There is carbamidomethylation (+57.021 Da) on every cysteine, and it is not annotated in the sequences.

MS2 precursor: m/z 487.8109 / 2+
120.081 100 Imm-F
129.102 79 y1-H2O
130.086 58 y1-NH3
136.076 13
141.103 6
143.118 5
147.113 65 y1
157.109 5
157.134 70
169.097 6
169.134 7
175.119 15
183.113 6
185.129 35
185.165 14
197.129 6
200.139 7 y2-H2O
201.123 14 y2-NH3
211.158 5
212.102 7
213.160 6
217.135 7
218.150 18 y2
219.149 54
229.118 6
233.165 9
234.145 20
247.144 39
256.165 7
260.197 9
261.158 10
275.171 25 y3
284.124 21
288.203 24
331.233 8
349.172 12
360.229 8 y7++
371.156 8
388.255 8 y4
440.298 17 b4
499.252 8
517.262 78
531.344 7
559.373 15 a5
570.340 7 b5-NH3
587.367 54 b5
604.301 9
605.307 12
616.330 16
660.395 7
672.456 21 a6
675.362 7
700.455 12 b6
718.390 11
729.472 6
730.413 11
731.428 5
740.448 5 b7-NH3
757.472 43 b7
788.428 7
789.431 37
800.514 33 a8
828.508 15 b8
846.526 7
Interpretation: RVLAFLGAK
Assignment confidence: 99%
Other contenders: none
Modified residues: none
Mass error: -0.0 ppm
Bonds covered: 6 of 8
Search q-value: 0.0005
Precursor neutral mass: 973.607 Da

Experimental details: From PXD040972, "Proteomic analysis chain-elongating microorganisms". The sample: organism: Clostridium kluyveri-dominated enrichment culture; material: cell pellet; medium: mineral medium. Protease used: trypsin. Instrument = Q Exactive; fragmentation = HCD.